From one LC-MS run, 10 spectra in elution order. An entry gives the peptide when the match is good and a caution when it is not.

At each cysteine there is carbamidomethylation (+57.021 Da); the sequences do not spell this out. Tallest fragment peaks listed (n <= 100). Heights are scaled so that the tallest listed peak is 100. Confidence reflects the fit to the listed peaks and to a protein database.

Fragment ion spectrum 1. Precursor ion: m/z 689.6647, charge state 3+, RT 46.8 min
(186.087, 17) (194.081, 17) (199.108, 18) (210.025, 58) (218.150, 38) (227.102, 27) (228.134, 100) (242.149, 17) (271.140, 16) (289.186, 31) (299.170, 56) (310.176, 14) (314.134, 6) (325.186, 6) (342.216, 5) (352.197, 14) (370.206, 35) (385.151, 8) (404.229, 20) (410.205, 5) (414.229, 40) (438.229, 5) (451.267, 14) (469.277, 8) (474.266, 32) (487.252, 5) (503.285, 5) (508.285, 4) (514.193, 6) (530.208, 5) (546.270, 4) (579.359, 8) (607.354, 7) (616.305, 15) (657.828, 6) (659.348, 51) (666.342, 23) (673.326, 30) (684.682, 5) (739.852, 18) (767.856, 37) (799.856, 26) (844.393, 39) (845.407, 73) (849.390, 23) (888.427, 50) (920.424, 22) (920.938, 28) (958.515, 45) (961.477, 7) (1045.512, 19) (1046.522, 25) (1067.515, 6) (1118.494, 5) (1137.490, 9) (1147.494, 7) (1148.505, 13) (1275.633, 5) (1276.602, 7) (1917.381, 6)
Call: VQAAVGPM[Oxidation]TESLGEGQGQAAK + a sodium ion in place of a proton (+21.982 Da) (site open)
Estimated probability: 85%
Lower-ranked matches: anything else 15%
What each peak is: {"186.09": "int(GQ)", "218.15": "y2", "228.13": "b2", "242.15": "int(AAV)", "271.14": "int(QAA)", "289.19": "y3", "299.17": "b3", "325.19": "int(AVGP)", "352.20": "b4-H2O", "370.21": "b4", "451.27": "b5-H2O", "469.28": "b5", "474.27": "y5", "508.29": "b6-H2O", "659.35": "y7", "767.86": "y16-CH4SO^2", "799.86": "y16^2", "845.41": "y9", "849.39": "y17^2", "888.43": "y19-CH4SO^2", "920.42": "y19^2"}

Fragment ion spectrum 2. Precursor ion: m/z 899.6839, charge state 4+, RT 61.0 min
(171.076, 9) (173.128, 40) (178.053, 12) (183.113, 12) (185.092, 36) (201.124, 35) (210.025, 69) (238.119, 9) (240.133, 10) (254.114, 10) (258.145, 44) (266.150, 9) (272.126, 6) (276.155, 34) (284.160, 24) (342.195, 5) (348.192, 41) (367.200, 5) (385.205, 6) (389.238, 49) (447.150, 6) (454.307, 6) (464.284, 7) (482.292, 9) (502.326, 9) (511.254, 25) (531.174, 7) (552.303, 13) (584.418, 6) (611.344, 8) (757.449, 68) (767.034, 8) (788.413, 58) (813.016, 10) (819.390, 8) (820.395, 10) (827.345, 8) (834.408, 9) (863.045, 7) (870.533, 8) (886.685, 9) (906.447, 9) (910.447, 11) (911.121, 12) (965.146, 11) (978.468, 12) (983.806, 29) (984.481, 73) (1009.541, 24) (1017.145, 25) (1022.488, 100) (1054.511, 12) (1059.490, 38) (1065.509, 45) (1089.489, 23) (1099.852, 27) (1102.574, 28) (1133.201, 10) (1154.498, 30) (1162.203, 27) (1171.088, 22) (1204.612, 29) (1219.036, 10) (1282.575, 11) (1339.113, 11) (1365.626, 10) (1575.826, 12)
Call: ISTTENGYTCQHWN[Deamidated]AQKPHNHGYIPSALLEK
Estimated probability: 65%
Lower-ranked matches: ISTTENGYTCQHWNAQ[Deamidated]KPHNHGYIPSALLEK 15%; anything else 20%
Positional isomers that this scan does not fully resolve.
What each peak is under the best match: {"173.13": "a2", "183.11": "b2-H2O", "201.12": "b2", "258.15": "y2-H2O", "276.16": "y2", "284.16": "b3-H2O", "385.21": "b4-H2O", "389.24": "y3", "502.33": "y4", "611.34": "y16^3", "757.45": "y7", "788.41": "y14^2", "870.53": "y8", "965.15": "y24^3", "1009.54": "y18^2", "1059.49": "b18^2", "1102.57": "y19^2", "1171.09": "y20^2", "1575.83": "y14"}

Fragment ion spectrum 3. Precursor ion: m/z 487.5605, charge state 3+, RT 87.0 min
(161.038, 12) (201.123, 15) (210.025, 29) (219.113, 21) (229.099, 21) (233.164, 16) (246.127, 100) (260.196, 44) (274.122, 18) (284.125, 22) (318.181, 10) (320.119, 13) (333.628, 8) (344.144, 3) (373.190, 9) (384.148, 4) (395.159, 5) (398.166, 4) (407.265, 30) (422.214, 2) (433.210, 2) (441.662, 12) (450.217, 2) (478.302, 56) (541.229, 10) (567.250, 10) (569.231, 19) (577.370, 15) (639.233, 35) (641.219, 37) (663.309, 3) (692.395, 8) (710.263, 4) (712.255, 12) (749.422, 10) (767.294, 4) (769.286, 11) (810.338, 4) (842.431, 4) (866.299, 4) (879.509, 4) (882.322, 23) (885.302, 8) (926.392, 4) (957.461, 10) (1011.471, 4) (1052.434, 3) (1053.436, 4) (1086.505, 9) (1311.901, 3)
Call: CLVEDAGDVAFIK, carrying an aluminium ion in place of three protons (+23.958 Da) at an undetermined site
Estimated probability: 90%
What each peak is: {"219.11": "int(AF)", "246.13": "a2", "260.20": "y2", "274.12": "b2", "318.18": "int(VAF)", "373.19": "b3", "407.27": "y3", "433.21": "int(DVAF)", "478.30": "y4", "577.37": "y5", "641.22": "b5", "692.40": "y6", "712.26": "b6", "749.42": "y7", "866.30": "b8-H2O"}

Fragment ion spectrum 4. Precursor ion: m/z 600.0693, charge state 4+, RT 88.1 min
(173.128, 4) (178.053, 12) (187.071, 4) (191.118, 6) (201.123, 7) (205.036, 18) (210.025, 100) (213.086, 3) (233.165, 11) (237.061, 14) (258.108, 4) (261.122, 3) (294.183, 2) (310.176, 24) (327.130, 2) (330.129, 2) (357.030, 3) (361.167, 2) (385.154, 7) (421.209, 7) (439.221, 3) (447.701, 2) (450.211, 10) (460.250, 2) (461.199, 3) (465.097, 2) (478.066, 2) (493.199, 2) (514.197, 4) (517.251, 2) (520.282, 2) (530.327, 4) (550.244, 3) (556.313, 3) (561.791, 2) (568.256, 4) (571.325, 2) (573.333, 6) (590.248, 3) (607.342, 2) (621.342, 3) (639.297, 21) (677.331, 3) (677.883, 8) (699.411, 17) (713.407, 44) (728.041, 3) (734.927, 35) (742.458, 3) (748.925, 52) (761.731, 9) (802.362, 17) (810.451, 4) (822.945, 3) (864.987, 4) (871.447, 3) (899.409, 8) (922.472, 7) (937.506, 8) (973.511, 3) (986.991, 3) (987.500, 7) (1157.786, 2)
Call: LTERLEELRTLAAPYAEEYK at M+2
Estimated probability: 99%
Theoretical neutral mass: 2394.2431 Da; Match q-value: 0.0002
What each peak is: {"310.18": "y2", "330.13": "int(AEE)", "421.21": "y3-H2O", "439.22": "y3", "450.21": "y7^2", "461.20": "int(PYAE)", "550.24": "y4-H2O", "568.26": "y4", "590.25": "int(PYAEE)", "621.34": "b10^2", "639.30": "y5", "677.88": "b11^2", "713.41": "b12^2", "748.93": "b13^2", "802.36": "y6", "871.45": "b7", "899.41": "y7"}

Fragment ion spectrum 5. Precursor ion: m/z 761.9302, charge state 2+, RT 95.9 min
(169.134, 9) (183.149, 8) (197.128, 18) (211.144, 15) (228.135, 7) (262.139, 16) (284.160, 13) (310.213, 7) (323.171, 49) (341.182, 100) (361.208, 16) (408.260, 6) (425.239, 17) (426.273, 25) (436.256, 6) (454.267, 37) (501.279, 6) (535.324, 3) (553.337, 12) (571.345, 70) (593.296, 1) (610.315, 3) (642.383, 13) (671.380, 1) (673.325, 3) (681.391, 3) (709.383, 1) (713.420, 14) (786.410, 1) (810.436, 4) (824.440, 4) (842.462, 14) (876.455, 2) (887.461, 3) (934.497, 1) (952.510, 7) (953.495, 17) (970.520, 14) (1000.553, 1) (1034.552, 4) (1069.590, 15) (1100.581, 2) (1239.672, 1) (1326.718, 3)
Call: [Delta:H(2)C(2)]-IGSGLVQEAAPLVDK
Estimated probability: 90%
Theoretical neutral mass: 1521.8403 Da; Precursor error: +3.7 ppm; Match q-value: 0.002
What each peak is: {"169.13": "a2", "183.15": "int(PL-CO)", "197.13": "b2", "211.14": "int(PL)", "228.14": "int(VQ)", "262.14": "y2", "284.16": "b3", "310.21": "int(PLV)", "323.17": "b4-H2O", "341.18": "b4", "361.21": "y3", "425.24": "int(PLVD)", "426.27": "a5", "436.26": "b5-H2O", "454.27": "b5", "535.32": "b6-H2O", "553.34": "b6", "571.35": "y5", "642.38": "y6", "681.39": "b7", "713.42": "y7", "810.44": "b8", "842.46": "y8", "934.50": "b10-H2O", "952.51": "b10", "953.50": "y9-NH3", "970.52": "y9", "1069.59": "y10", "1326.72": "y13"}

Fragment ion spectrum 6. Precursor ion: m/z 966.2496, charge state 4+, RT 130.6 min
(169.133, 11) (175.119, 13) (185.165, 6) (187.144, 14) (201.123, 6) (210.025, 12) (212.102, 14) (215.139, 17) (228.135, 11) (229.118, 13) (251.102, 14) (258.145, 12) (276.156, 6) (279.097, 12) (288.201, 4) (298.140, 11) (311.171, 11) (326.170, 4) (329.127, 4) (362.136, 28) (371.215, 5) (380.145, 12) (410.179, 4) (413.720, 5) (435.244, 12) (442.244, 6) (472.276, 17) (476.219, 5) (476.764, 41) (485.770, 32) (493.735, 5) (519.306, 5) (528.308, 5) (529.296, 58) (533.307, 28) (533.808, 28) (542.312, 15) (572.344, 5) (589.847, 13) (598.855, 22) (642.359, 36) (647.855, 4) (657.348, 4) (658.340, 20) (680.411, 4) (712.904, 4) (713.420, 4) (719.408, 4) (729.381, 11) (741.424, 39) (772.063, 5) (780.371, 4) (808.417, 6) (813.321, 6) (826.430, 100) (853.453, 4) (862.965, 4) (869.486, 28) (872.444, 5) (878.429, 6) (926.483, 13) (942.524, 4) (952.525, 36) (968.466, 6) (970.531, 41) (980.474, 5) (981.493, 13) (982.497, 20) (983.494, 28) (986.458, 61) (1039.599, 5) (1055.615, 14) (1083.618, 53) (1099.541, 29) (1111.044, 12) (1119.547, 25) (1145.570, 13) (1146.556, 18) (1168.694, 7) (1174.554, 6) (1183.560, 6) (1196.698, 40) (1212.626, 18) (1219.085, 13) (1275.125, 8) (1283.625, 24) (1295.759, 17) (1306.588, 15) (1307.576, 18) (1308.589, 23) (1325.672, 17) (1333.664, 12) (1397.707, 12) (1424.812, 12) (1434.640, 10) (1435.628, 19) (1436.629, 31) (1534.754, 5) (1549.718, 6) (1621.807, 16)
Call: GRIDTVVQTLLVEAEGTQETVSHNALLCPAEGPVEK at M+1
Estimated probability: 98%
Theoretical neutral mass: 3859.9626 Da; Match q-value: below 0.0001
What each peak is: {"187.14": "int(TL-CO)", "201.12": "int(TV)", "215.14": "int(TL)", "228.14": "int(VQ)", "229.12": "int(ID)", "258.15": "y2-H2O", "276.16": "y2", "298.14": "int(PAE)", "326.17": "int(PVE)", "329.13": "int(CPA)", "371.22": "b7^2", "410.18": "int(SHNA)", "413.72": "y8^2", "435.24": "b8^2", "442.24": "b4", "472.28": "y4", "476.76": "b9-H2O^2", "485.77": "b9^2", "493.74": "y9^2", "529.30": "y5", "533.31": "b10-H2O^2", "533.81": "b10-NH3^2", "542.31": "b10^2", "589.85": "b11-H2O^2", "598.86": "b11^2", "642.36": "b6", "658.34": "y6", "712.90": "b13^2", "729.38": "y7", "741.42": "b7", "808.42": "y8-H2O", "826.43": "y8", "869.49": "b8", "952.53": "b9-H2O", "968.47": "y9-H2O", "970.53": "b9", "986.46": "y9", "1055.62": "a10", "1083.62": "b10", "1099.54": "y10", "1174.55": "y22-H2O^2", "1183.56": "y22^2", "1196.70": "b11", "1212.63": "y11", "1219.09": "y23^2", "1283.63": "y24^2", "1295.76": "b12", "1397.71": "y13", "1424.81": "b13", "1534.75": "y14", "1621.81": "y15"}

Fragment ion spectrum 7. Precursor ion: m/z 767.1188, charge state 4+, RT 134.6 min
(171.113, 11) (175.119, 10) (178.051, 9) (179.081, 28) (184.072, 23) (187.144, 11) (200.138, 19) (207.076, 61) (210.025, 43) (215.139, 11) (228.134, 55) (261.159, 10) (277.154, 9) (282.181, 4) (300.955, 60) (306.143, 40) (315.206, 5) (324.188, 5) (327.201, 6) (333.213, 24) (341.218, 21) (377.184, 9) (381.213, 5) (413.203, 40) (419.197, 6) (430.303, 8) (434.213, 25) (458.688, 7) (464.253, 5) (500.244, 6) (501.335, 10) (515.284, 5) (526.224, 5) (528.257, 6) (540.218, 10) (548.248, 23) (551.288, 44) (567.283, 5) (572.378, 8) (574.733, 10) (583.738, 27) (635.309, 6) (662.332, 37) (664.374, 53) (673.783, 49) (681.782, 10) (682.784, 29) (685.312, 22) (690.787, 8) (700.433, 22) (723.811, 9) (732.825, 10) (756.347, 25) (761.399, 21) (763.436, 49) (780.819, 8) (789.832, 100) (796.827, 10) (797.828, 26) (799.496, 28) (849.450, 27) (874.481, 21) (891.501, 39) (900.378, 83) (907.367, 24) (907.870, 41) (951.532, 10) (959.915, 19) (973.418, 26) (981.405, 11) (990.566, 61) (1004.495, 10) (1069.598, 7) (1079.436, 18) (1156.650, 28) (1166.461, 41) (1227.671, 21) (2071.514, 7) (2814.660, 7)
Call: DRFEHACYSP[Oxidation]TVDYGFIVQVISMSVK at M+1
Estimated probability: 98%
Theoretical neutral mass: 3063.4470 Da
What each peak is: {"315.21": "y3-H2O", "327.20": "int(VQV)", "333.21": "y3", "341.22": "int(IVQ)", "419.20": "b3", "458.69": "b7^2", "464.25": "y4", "540.22": "b8^2", "548.25": "b4", "551.29": "y5", "574.73": "b9-H2O^2", "583.74": "b9^2", "664.37": "y6", "681.78": "b11-H2O^2", "685.31": "b5", "690.79": "b11^2", "756.35": "b6", "763.44": "y7", "797.83": "b13^2", "874.48": "y8-NH3", "891.50": "y8", "907.87": "b15^2", "981.41": "b16^2", "990.57": "y9", "1079.44": "b8", "1166.46": "b9"}

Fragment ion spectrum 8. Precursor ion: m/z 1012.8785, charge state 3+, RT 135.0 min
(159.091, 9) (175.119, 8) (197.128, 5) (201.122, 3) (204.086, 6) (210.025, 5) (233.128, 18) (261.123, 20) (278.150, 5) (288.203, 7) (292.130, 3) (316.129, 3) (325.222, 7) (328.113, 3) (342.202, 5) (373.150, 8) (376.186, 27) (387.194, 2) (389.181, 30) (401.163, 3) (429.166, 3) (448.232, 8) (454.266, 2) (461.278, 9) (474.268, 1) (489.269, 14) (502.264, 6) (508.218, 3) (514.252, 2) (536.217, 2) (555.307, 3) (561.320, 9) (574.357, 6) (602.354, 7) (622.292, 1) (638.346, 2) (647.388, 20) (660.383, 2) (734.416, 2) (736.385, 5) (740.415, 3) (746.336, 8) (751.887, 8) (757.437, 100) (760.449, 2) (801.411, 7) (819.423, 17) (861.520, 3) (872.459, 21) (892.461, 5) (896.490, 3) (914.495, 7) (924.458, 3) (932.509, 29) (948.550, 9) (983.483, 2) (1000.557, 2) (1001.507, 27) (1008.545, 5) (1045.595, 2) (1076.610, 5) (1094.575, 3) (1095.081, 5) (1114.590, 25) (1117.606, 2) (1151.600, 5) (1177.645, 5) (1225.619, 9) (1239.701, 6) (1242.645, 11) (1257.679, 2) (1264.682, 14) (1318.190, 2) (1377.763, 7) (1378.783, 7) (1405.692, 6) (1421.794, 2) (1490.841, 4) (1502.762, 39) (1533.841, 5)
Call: IFDLLPVKETTYIPYQLEDPVLCLR at M+1
Estimated probability: 99%
Theoretical neutral mass: 3034.6089 Da; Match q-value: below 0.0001
What each peak is: {"175.12": "y1", "197.13": "int(PV)", "233.13": "int(PY-CO)", "261.12": "int(PY)", "288.20": "y2", "292.13": "int(YQ)", "325.22": "int(PVK)", "342.20": "int(DLL)", "376.19": "b3", "389.18": "int(PYQ)", "448.23": "y3", "454.27": "int(PVKE)", "461.28": "a4", "489.27": "b4", "502.26": "int(IPYQ)", "561.32": "y4", "574.36": "a5", "602.35": "b5", "660.38": "y5", "740.42": "y6-NH3", "746.34": "int(PYQLED)", "751.89": "y12^2", "757.44": "y6", "872.46": "y7", "1001.51": "y8", "1114.59": "y9", "1225.62": "y10-NH3", "1239.70": "b11-H2O", "1242.65": "y10", "1502.76": "y12", "1533.84": "b13"}

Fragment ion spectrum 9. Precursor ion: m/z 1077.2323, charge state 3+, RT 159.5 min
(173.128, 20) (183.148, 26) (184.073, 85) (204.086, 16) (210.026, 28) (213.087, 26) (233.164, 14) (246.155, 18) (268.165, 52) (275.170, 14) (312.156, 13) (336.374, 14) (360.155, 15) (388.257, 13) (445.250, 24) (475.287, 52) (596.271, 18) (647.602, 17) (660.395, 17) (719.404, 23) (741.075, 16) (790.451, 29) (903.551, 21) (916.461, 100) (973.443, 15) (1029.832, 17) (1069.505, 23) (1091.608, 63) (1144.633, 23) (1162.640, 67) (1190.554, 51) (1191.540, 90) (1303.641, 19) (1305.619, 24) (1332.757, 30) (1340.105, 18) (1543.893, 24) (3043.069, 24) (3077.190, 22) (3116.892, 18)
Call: SLSKANTENMNIFFSPLGIATSLAMLSLGAK at M+3
Estimated probability: 55%
Lower-ranked matches: SLSKANTENMN[Deamidated]IFFSPLGIATSLAMLSLGAK at M+2 15%; SLSKAN[Deamidated]TENMNIFFSPLGIATSLAMLSLGAK at M+2 10%; SLSKANTEN[Deamidated]MNIFFSPLGIATSLAMLSLGAK at M+2 10%
A deamidated peptide is hard to tell from a heavier isotope of the unmodified one.
What each peak is under the best match: {"173.13": "a2", "268.17": "int(PLG)", "275.17": "y3", "388.26": "y4", "445.25": "int(MLSL)", "475.29": "y5", "719.40": "y7", "790.45": "y8", "903.55": "y9", "1091.61": "y11", "1144.63": "y12-H2O", "1162.64": "y12", "1190.55": "b11", "1303.64": "b12", "1332.76": "y14"}

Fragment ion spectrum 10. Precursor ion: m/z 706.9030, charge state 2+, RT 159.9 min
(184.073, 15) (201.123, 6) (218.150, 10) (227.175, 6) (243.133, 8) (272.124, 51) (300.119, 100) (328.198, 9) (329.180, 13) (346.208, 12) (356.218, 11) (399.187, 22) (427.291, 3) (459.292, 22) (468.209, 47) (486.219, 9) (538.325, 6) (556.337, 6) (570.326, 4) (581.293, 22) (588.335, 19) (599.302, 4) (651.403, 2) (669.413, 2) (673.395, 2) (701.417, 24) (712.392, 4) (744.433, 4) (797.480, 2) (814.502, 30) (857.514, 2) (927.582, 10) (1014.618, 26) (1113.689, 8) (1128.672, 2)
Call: [Formyl]-GDVVSILLELQAK
Estimated probability: 90%
Theoretical neutral mass: 1411.7922 Da; Precursor error: -0.6 ppm; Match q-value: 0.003
What each peak is: {"201.12": "y2-NH3", "218.15": "y2", "227.18": "int(IL)", "243.13": "int(LE)", "272.12": "a3", "300.12": "b3", "328.20": "y3-H2O", "329.18": "y3-NH3", "346.21": "y3", "356.22": "int(LLE)", "399.19": "b4", "427.29": "int(SILL)", "459.29": "y4", "468.21": "b5-H2O", "486.22": "b5", "570.33": "y5-H2O", "581.29": "b6-H2O", "588.34": "y5", "599.30": "b6", "701.42": "y6", "712.39": "b7", "797.48": "y7-NH3", "814.50": "y7", "927.58": "y8", "1014.62": "y9", "1113.69": "y10"}

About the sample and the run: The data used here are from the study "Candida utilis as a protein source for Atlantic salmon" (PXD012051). Biological source: Salmo salar. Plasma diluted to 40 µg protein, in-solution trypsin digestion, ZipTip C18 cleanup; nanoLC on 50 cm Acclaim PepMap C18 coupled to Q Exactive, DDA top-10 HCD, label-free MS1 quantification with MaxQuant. Conditions of this sample: material: blood plasma. Digestion was done with trypsin. The spectra were recorded on Q Exactive.